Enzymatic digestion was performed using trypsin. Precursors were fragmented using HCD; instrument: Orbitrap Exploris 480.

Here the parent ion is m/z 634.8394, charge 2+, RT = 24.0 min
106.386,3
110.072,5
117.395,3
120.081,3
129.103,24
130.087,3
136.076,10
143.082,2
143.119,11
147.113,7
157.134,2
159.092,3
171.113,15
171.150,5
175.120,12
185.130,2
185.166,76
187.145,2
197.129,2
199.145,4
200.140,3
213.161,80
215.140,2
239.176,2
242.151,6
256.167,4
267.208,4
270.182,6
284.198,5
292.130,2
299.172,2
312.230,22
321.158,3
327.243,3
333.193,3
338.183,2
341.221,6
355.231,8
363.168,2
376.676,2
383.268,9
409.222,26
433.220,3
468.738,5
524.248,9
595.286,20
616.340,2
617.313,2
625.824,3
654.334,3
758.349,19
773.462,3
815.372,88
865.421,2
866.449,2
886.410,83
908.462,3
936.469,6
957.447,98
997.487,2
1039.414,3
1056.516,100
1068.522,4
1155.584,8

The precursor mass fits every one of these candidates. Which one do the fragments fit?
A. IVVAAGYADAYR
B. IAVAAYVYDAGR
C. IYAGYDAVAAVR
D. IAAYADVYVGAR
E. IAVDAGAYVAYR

A
b and y ion matches: 14 for A, 5 for B, 2 for C, 4 for D and 6 for E.

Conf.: very high
Fragment annotation: 136.08: imm Y | 143.08: AA internal | 143.12: VA-CO internal | 171.11: VA internal | 171.15: VV-CO internal | 175.12: y(1) | 185.17: a(2) | 199.15: VV internal | 213.16: b(2) | 242.15: VAA internal | 270.18: VVA internal | 292.13: AGY internal | 299.17: VAAG internal | 312.23: b(3) | 321.16: y(2)-NH3 | 338.18: y(2) | 341.22: VVAA internal | 363.17: AAGY internal | 383.27: b(4) | 409.22: y(3) | 524.25: y(4) | 595.29: y(5) | 758.35: y(6) | 815.37: y(7) | 886.41: y(8) | 957.45: y(9) | 1056.52: y(10) | 1155.58: y(11)